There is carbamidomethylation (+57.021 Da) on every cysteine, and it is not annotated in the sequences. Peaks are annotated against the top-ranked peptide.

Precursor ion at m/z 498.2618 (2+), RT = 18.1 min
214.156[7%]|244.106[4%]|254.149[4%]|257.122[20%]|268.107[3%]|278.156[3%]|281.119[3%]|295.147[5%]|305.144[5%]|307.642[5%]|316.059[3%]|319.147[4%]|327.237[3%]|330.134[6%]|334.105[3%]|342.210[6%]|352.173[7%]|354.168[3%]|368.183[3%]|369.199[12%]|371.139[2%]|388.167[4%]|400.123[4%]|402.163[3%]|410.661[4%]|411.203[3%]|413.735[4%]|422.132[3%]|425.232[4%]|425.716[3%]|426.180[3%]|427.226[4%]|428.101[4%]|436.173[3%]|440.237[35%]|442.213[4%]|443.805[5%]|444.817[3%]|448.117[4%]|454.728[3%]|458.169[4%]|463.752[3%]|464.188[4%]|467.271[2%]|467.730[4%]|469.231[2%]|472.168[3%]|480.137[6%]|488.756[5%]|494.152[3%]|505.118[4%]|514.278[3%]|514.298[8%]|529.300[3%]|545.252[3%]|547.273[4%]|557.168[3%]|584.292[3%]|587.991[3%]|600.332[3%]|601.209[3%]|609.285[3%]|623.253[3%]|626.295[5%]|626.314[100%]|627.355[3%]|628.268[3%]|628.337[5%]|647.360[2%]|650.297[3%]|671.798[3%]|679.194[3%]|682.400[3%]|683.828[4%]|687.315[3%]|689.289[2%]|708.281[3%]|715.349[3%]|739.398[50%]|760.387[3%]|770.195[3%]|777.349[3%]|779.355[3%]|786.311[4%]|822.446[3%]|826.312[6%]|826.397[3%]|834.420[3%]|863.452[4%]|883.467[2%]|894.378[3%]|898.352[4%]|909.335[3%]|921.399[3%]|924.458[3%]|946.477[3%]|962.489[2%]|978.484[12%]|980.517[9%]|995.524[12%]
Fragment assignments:
m/z 369.199: y3
m/z 440.237: y4
m/z 626.314: y5
m/z 739.398: y6
m/z 257.122: b3
m/z 411.203: b8++
m/z 352.173: y3-NH3
m/z 609.285: y5-NH3
m/z 305.144: y5-NH3++
m/z 425.716: y7-NH3++
Candidate: AGQIWAHGR
Reliability: secure, 99%
Lower-ranked matches: none in contention
PTMs: none
Theoretical neutral mass: 994.5097 Da
Mass error: -0.7 ppm
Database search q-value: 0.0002
Taxon: Caulobacter vibrioides
Neutral mass: 994.509 Da
Stretches of unproven order: A1-Q3, H7-G8

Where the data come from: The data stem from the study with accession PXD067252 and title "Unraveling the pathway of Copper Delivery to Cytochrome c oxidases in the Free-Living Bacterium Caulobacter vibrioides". The sample was obtained from Caulobacter vibrioides NA1000. Recorded for this sample: strain: NA1000; material: whole cells. Protein cleavage by trypsin. The mass spectrometer used for acquisition was timsTOF Pro.